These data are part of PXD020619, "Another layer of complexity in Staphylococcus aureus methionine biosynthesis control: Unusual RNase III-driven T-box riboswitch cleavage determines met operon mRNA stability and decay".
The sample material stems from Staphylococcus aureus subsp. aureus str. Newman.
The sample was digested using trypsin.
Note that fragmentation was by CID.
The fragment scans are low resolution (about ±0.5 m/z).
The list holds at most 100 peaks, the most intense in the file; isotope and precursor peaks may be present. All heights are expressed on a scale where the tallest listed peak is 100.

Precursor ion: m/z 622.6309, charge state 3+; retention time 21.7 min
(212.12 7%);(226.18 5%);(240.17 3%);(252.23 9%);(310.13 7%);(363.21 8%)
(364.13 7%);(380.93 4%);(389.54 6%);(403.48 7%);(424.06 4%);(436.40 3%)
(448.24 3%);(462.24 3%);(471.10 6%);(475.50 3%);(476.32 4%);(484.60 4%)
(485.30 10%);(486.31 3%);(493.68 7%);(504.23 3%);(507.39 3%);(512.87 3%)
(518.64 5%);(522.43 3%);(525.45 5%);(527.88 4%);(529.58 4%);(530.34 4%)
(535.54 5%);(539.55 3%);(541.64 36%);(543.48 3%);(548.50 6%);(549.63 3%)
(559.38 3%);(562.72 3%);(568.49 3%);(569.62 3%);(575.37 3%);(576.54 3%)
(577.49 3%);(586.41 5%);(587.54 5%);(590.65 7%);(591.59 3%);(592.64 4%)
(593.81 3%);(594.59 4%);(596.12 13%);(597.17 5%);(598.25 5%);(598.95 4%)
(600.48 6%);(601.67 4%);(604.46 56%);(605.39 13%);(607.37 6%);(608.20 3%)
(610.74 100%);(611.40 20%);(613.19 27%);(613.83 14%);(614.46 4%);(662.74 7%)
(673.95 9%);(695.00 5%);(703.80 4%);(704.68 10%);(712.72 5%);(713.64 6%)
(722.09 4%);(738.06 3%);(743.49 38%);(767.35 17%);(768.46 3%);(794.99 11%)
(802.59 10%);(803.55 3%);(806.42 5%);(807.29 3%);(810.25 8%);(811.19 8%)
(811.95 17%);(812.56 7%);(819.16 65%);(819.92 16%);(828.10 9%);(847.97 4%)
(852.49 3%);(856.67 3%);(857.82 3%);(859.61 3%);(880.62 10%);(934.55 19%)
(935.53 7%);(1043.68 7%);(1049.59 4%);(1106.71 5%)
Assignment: QDHPHAHYINQTPDGK(+8)
How sure: 99%
Formula: C74[13C]6H116N24[15N]2O26
Monoisotopic mass: 1864.8696 Da
Intensity explained: 23%
Cleavages seen: 5 of 15
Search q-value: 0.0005
Species: Staphylococcus aureus
Precursor neutral mass: 1864.871 Da
Order taken from the database: Q1-D2, P4-Y8, N10-D14, G15-K16
Peak identities: 212.12 y2; 767.35 y7; 880.62 y8; 743.49 y13++; 811.95 y14++; 828.10 b14++; 819.16 b14-H2O++; 541.64 y14+++ or b9-H2O++; 768.46 y7 isotope